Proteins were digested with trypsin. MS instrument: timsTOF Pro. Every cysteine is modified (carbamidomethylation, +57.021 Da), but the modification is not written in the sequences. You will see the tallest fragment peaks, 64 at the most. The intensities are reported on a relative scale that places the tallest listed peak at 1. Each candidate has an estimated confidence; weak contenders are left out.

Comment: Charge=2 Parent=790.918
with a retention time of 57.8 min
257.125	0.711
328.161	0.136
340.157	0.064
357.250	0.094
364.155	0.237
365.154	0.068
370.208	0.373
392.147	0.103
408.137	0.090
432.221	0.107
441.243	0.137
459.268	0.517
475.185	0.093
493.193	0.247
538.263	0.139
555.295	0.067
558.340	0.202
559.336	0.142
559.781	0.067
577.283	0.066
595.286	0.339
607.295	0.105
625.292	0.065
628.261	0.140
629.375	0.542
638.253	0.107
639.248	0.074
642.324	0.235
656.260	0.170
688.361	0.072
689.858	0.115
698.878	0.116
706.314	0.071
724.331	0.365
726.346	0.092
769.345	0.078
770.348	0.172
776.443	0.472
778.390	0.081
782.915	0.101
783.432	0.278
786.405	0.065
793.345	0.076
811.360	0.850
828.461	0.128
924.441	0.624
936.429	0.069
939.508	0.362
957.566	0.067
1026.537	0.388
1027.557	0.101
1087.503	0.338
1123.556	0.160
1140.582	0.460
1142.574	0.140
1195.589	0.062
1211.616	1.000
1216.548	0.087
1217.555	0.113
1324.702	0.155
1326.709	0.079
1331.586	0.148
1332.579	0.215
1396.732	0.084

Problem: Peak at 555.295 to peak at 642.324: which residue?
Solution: Observed difference: 87.029. Matching residue: serine (S). Residue mass: 87.032.

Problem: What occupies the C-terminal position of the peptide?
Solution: Arginine (R)

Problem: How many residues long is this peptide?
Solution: It contains 15 residues.

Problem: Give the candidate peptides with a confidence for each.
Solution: NAAIANSYFAVGINR [very strong]

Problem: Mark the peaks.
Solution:
257.125: b3
370.208: b4
441.243: b5
459.268: y4
538.263: b6-NH3
555.295: b6
558.340: y5
625.292: b7-NH3
629.375: y6
642.324: b7
689.858: y13-NH3++
776.443: y7
939.508: y8
1026.537: y9
1123.556: y10-NH3
1140.582: y10
1211.616: y11
1324.702: y12

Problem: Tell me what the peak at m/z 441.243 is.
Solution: That peak, m/z 441.243, is b5: the first 5 residues (NAAIA), charge 1+.

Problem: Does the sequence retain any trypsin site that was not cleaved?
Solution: No missed sites.

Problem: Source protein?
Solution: Beta-ureidopropionase (EDS130_LOCUS7398, A0A815GFA0, Adineta ricciae), residues 278 to 292 (not unique: other genes encoding it, 3).

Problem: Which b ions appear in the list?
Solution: b3, b4, b5, b6 and b7.